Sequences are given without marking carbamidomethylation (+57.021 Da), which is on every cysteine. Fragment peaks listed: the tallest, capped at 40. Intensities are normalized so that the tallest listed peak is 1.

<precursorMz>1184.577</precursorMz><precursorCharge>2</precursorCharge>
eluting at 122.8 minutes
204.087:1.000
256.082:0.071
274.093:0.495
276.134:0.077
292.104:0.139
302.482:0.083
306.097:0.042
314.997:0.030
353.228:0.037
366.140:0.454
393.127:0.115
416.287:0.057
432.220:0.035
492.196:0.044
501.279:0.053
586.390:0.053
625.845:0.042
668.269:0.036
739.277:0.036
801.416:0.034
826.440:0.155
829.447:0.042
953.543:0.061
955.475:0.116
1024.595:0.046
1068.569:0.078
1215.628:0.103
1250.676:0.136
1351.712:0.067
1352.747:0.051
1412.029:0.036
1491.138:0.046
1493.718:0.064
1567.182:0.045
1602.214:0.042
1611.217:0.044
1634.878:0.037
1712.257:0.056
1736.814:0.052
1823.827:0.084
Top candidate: GVFQLSNEDYFIEPLDSAPAR - 0.90
PTMs: none
Molecular formula: C107H158N26O35
Calculated mass: 2367.1383 Da
Explained intensity: 17%
Cleavages seen: 9 of 20
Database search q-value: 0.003
Protein: A disintegrin and metalloproteinase with thrombospondin motifs 7 (ADAMTS7, Q9UKP4)
Position in protein: 154-174
Precursor neutral mass: 2367.139 Da
Stretches of unproven order: G1-Q4, N7-E8, D9-Y10, P14-D16, S17-R21
Peak labels:
ion	m/z
y8	826.44
y9	955.48
y11	1215.63
y16	1823.83
y10	1068.57
y13	1493.72
y5	501.28
y15	1736.81
b4	432.22

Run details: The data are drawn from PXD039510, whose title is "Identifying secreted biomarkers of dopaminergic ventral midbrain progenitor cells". organism=Homo sapiens. Recorded for this sample: method: label-free LC-MS/MS, Q Exactive HF-X. The peptides result from digestion with trypsin. Dissociation method: HCD.